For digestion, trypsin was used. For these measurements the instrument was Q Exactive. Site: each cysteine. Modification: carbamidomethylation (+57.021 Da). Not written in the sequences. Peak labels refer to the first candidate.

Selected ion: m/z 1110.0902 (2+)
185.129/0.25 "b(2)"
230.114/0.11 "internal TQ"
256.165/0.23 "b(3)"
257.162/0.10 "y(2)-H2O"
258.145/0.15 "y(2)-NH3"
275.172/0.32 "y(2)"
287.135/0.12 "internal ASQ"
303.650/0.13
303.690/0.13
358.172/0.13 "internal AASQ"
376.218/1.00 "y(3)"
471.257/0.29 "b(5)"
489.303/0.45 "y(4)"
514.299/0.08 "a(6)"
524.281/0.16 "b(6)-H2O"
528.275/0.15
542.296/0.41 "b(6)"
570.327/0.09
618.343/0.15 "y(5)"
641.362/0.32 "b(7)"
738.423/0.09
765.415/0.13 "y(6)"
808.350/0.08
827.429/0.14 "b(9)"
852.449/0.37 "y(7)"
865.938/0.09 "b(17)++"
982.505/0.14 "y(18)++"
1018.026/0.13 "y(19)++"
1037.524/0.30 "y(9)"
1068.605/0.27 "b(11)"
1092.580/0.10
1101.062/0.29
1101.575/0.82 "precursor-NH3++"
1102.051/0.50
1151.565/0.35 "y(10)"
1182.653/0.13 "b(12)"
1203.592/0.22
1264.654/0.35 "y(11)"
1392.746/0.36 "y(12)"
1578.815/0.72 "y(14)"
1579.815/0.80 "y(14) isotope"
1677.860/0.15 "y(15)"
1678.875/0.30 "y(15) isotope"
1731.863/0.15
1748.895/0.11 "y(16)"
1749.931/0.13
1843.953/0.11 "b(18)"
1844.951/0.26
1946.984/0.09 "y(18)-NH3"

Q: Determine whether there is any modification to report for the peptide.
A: No, none to report.

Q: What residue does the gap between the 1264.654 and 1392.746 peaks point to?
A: The two peaks differ by 128.092; this matches lysine (K), residue mass 128.095.

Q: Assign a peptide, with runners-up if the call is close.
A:
1. LAASQAVGEKLNGQSFEITQK - 99%

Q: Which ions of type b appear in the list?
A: b2, b3, b5, b6, b7, b9, b11, b12, b17 and b18.

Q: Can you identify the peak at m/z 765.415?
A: It is y(6) at m/z 765.415: the last 6 residues (FEITQK), charge 1+.

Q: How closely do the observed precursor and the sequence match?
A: The m/z calculates to 1110.0870, so the error is +2.9 ppm.

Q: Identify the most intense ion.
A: m/z 376.218 is y(3): the last 3 residues (TQK), charge 1+.